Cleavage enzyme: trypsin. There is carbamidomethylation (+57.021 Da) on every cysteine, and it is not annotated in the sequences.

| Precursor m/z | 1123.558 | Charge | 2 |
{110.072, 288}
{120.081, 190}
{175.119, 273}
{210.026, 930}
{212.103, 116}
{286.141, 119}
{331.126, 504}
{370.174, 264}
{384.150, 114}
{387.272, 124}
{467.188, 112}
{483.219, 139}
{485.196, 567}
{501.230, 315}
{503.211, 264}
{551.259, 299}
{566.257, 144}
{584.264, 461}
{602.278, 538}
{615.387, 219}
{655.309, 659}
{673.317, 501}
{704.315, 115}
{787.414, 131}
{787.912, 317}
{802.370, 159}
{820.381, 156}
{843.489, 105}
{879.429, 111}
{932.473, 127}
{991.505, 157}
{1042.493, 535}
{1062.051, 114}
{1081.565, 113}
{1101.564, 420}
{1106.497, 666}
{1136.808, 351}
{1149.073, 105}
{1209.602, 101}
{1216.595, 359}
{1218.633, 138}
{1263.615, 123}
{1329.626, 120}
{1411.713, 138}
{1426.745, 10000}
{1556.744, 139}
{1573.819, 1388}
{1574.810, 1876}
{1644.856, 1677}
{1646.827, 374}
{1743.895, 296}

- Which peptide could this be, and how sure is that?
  {"TASGADVAFPLDEEVEEVVIR": "confident, 99%"}

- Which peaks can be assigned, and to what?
  120.081 (imm F), 175.119 (y1), 286.141 (internal-ADV), 331.126 (internal-SGAD), 370.174 (b5-H2O), 387.272 (y3), 485.196 (b6-H2O), 503.211 (b6), 584.264 (b7-H2O), 602.278 (b7), 615.387 (y5), 655.309 (b8-H2O), 673.317 (b8), 787.414 (y13++), 802.370 (b9-H2O), 820.381 (b9), 843.489 (y7), 1101.564 (y9), 1216.595 (y10), 1426.745 (y12), 1573.819 (y13), 1574.810 (y13 iso1), 1644.856 (y14), 1743.895 (y15)

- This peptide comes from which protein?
  KH domain containing protein (ACA1_234600, L8H1A6), residues 157 to 177.

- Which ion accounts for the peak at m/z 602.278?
  m/z 602.278 is b7: the first 7 residues (TASGADV), charge 1+.

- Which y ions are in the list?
  y1, y3, y5, y7, y9, y10, y12, y13, y14 and y15.

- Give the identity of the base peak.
  The ion observed at m/z 1426.745 is y12. It represents the last 12 residues (PLDEEVEEVVIR), charge 1+.